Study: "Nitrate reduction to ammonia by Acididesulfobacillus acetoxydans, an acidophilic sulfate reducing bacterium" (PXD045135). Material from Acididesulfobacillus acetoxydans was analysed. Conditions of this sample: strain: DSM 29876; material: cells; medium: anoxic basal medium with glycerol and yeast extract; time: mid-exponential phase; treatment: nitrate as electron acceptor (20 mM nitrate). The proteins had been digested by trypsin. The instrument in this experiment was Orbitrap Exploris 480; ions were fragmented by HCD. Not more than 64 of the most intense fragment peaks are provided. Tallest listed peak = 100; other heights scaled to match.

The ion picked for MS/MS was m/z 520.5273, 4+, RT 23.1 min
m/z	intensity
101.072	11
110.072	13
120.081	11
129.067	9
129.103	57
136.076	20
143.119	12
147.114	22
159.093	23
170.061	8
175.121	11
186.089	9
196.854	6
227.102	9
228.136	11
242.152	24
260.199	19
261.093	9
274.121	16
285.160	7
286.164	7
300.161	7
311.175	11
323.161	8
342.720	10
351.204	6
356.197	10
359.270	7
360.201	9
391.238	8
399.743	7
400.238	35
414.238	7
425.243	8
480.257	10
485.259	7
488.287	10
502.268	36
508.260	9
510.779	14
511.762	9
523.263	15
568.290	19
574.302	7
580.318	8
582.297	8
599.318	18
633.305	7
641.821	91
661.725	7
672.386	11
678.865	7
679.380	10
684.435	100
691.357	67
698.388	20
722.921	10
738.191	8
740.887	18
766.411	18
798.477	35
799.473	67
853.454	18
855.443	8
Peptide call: DKGIGQVVFDRGGNIYQGR (0.99)
Modified residues: none | Molecular formula: C90H143N29O28 | Calculated mass: 2078.0657 Da | Matched intensity: 37% | Bond coverage: 9 of 18 | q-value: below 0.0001 | Source protein: Large ribosomal subunit protein uL18 (rplR, A0A8S0XVA5) | Position in protein: 89-107 | Organism: Acididesulfobacillus acetoxydans | Residues whose order the peaks leave open: D1-I4, G5-Q6, R11-I15, Q17-G18
Assigned peaks:
mz,ion
101.072,immonium Q
120.081,immonium F
136.076,immonium Y
175.121,y1+
227.102,b2-NH3+
228.136,GIG internal
285.160,GQV internal
300.161,b6++
360.201,y3+
414.238,b4+
502.268,y9-NH3++
510.779,y9++
523.263,y4+
568.290,y10++
582.297,b6-NH3+
599.318,b6+
633.305,y11-NH3++
641.821,y11++
691.357,y12++
698.388,b7+
740.887,y13++
Likely interfering peptide: AGLNPEVVLK, 2+, precursor 520.31. Ions: b2+ 129.067, y1+ 147.114, b3+ 242.152, y2+ 260.199, b4+ 356.197, y3+ 359.270, y6+ 684.435, y7+ 798.477